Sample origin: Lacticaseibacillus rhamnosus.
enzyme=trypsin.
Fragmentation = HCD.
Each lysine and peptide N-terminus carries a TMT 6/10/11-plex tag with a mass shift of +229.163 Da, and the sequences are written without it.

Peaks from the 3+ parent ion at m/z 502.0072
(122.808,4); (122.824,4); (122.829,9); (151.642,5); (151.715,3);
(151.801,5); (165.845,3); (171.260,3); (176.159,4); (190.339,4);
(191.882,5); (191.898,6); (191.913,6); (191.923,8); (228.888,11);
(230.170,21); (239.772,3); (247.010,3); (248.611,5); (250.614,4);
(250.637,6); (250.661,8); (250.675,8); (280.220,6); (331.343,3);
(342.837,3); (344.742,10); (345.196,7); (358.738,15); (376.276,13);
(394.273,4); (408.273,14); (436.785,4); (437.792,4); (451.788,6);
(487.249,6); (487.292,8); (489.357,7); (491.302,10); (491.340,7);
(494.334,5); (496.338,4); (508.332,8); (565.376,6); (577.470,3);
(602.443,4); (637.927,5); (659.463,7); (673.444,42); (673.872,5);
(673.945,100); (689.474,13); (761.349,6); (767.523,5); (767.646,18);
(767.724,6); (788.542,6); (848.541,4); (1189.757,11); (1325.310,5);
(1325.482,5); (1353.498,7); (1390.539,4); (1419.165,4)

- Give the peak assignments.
  376.276: y1 | 489.357: y2 | 602.443: y3 | 689.474: y4 | 788.542: y5 | 358.738: b2²⁺ | 408.273: b3²⁺ | 451.788: b4²⁺ | 508.332: b5²⁺ | 230.170: tag ion

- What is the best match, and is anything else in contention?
  KEVSLLK
Match confidence: 0.99

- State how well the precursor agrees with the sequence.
  The calculated value is m/z 502.0074, and the resulting error is -0.5 ppm.

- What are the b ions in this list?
  b2, b3, b4 and b5.